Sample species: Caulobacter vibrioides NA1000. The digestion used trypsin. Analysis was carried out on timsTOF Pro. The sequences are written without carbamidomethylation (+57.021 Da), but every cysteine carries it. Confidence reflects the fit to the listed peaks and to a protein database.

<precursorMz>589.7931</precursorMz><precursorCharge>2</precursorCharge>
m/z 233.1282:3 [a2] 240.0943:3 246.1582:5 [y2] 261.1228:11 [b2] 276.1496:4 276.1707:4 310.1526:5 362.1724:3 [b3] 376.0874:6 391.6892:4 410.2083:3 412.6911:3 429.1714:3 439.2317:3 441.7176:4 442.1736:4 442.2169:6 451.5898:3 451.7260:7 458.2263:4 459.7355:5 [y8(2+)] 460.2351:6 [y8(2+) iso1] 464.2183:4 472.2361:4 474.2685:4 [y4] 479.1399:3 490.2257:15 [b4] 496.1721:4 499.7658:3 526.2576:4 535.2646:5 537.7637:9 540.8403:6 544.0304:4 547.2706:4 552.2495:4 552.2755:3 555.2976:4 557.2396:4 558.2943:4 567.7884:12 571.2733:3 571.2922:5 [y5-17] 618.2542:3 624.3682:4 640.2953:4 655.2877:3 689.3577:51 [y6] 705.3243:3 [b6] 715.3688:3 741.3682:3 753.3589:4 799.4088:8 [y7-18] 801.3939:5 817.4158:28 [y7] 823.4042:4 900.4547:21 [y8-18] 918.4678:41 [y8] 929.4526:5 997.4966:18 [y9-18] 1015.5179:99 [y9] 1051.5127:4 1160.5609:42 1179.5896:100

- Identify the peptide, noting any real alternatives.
  YPTQTNEVAR
Chance of being right: 99%